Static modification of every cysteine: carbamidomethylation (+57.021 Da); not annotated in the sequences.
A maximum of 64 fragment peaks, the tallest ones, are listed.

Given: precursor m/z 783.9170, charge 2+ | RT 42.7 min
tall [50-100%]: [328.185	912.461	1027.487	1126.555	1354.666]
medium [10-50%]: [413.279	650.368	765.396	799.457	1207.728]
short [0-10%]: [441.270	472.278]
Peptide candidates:
* LVDIVDFN[Deamidated]GSFLAR, probability 99%
Matched intensity: 93%
Backbone bonds with an ion: 7 of 13
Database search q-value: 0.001
Residues whose order the peaks leave open: L1-V2, G9-R14
Fragment matches: 1027.487 y9 | 1126.555 y10 | 1354.666 y12 | 328.185 b3 | 912.461 y8 | 650.368 y6 | 765.396 y7 | 413.279 a4 | 441.270 b4

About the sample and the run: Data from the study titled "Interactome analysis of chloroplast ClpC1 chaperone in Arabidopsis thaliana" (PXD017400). In terms of species, the sample is from Arabidopsis thaliana. Sample details: material: rosette leaf, StrepTactin affinity eluate. Peptides were produced with trypsin as the protease. MS used: Q Exactive.